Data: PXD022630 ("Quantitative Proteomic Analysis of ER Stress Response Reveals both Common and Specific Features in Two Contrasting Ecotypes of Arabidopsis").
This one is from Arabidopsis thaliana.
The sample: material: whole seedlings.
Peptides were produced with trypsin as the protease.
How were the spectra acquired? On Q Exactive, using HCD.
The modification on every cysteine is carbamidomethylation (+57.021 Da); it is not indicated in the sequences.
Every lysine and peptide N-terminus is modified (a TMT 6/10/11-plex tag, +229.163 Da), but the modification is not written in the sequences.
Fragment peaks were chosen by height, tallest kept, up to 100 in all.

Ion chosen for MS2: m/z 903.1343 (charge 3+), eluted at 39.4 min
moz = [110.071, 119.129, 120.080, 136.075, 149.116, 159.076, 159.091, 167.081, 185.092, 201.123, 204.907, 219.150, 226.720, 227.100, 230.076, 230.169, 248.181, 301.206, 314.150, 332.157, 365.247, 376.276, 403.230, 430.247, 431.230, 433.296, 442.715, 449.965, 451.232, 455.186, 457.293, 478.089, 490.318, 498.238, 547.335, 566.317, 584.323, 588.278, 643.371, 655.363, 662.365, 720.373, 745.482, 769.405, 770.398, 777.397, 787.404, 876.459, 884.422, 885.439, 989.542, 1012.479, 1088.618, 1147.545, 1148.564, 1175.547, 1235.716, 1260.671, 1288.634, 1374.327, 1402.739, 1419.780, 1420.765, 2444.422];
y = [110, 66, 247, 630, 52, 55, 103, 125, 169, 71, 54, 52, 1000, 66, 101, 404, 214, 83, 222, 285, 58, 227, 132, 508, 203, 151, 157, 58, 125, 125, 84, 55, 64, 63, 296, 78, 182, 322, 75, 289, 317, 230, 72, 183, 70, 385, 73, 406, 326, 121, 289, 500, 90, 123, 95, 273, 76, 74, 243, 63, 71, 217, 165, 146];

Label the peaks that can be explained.
376.28 y1+, 433.30 y2+, 547.34 y3+, 662.37 y4+, 777.40 y5+, 876.46 y6+, 989.54 y7+, 1088.62 y8+, 1419.78 y11+, 301.21 b1+, 430.25 b2+, 584.32 b4+, 655.36 b5+, 769.41 b6+, 884.42 b7+, 1012.48 b8+, 1175.55 b9+, 1288.63 b10+, 1402.74 y11-NH3+, 566.32 b4-H2O+, 1147.55 a9+, 167.08 internal PS-H2O, 185.09 internal PS, 227.10 internal EP, 230.08 internal ND, 314.15 internal PSF-H2O, 332.16 internal PSF, 431.23 internal PSFV, 455.19 internal PGAND, 643.37 internal PSFVIV, 120.08 immonium F, 136.08 immonium Y, 230.17 whole tag, 770.40 b6+ isotope, 885.44 b7+ isotope, 1148.56 a9+ isotope, 1420.77 y11+ isotope

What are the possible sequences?
AEPGANDQYLPSFVIVDDNGK (confident)

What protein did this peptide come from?
Probable 2,3-bisphosphoglycerate-independent phosphoglycerate mutase 2 (PGM2, Q9M9K1), residues 250 to 270.

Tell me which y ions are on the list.
y1, y2, y3, y4, y5, y6, y7, y8 and y11.

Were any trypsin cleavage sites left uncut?
Count: 0.

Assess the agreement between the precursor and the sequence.
Calculation gives m/z 903.1375, hence an error of -3.5 ppm.